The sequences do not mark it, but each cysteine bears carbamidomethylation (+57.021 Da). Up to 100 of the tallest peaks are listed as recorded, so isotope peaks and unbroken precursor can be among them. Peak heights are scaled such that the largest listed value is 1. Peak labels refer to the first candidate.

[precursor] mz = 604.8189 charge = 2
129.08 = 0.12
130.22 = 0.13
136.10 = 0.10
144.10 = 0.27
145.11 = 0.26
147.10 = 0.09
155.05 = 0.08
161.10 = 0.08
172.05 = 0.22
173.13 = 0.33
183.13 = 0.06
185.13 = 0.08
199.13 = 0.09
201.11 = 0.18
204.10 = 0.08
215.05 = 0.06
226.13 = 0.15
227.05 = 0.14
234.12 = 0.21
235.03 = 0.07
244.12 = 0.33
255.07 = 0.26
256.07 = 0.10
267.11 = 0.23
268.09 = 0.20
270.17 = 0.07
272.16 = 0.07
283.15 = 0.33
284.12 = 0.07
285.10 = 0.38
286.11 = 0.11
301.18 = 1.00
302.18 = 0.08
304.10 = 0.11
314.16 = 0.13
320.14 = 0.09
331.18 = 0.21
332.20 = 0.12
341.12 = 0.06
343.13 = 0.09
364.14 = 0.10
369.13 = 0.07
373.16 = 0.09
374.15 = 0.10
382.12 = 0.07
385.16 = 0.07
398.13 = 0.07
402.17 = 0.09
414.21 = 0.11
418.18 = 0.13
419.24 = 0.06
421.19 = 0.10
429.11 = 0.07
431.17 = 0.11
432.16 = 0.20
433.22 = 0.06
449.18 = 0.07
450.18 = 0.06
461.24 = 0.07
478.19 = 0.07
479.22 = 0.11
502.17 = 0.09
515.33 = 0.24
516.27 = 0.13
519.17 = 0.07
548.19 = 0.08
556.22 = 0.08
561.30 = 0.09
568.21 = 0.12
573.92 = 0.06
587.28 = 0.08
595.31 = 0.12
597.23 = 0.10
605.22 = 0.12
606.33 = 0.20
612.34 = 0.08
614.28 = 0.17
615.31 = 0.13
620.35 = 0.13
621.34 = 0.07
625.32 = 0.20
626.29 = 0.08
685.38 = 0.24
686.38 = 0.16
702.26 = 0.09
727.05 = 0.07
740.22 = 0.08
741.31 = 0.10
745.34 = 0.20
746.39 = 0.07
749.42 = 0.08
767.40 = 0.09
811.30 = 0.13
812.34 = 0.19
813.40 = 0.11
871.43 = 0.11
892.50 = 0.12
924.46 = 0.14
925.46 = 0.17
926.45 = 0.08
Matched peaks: 147.10: y(1) +K, 244.12: y(2) +P, 331.18: y(3) +S, 478.19: y(4) +F, 625.32: y(5) +F, 811.30: y(7) +AD, 924.46: y(8) +L, 172.05: b(2) +NG, 285.10: b(3) +L, 398.13: b(4) +L, 129.08: y(1)-H2O, 226.13: y(2)-H2O, 314.16: y(3)-NH3, 461.24: y(4)-NH3, 155.05: b(2)-NH3, 267.11: b(3)-H2O, 144.10: a(2), 626.29: y(5) isotope
Best match: NGLLADFFSPK [firm, 99%]
Formula: C57H85N13O16; Error: -0.4 ppm; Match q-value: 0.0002; Taxon: Trichodesmium erythraeum; Stretches of unproven order: N1-G2, A5-D6

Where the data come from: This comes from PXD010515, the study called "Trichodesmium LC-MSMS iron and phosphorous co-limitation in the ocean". Taxon: Trichodesmium erythraeum IMS101. The sample: strain: IMS101. Proteolysis: trypsin. For these measurements the instrument was Orbitrap Fusion. MS2 resolution: low (0.5 m/z tolerance).